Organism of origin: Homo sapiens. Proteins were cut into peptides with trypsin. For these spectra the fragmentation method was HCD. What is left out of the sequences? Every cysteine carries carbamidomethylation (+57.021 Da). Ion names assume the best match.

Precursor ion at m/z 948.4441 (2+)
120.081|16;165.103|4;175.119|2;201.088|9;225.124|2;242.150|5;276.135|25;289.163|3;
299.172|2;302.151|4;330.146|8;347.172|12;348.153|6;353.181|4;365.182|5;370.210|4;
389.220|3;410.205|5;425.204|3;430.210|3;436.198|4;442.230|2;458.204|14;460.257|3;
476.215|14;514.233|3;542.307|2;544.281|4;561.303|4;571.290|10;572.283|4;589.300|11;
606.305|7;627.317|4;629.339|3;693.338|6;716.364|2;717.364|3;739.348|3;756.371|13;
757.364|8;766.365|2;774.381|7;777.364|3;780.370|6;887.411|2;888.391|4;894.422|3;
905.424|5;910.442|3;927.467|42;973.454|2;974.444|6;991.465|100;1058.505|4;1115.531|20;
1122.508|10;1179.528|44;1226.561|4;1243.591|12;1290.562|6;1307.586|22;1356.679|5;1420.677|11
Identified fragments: 175.119 [y1] | 289.163 [y2] | 436.198 [y3] | 606.305 [y5] | 693.338 [y6] | 780.370 [y7] | 894.422 [y8] | 991.465 [y9] | 1122.508 [y10] | 1179.528 [y11] | 1307.586 [y12] | 1420.677 [y13] | 201.088 [b2] | 348.153 [b3] | 476.215 [b4] | 589.300 [b5] | 717.364 [b6] | 774.381 [b7] | 905.424 [b8] | 542.307 [y5-CH4SO] | 629.339 [y6-CH4SO] | 927.467 [y9-CH4SO] | 973.454 [y9-H2O] | 974.444 [y9-NH3] | 1058.505 [y10-CH4SO] | 1115.531 [y11-CH4SO] | 1243.591 [y12-CH4SO] | 1356.679 [y13-CH4SO] | 330.146 [b3-H2O] | 458.204 [b4-H2O] | 571.290 [b5-H2O] | 756.371 [b7-H2O] | 887.411 [b8-H2O] | 888.391 [b8-NH3] | 561.303 [a5] | 242.150 [internal QL] | 276.135 [internal FQ] | 299.172 [internal LQG] | 347.172 [internal AFQ] | 370.210 [internal QLQ] | 389.220 [internal FQL] | 460.257 [internal AFQL] | 120.081 [imm(F)]
Shortlist:
1. EAFQLQGMPNSSGLM(ox)NR 99%
Precursor error: +3.7 ppm; Cleavages seen: 14 of 16; Neutral mass: 1894.874 Da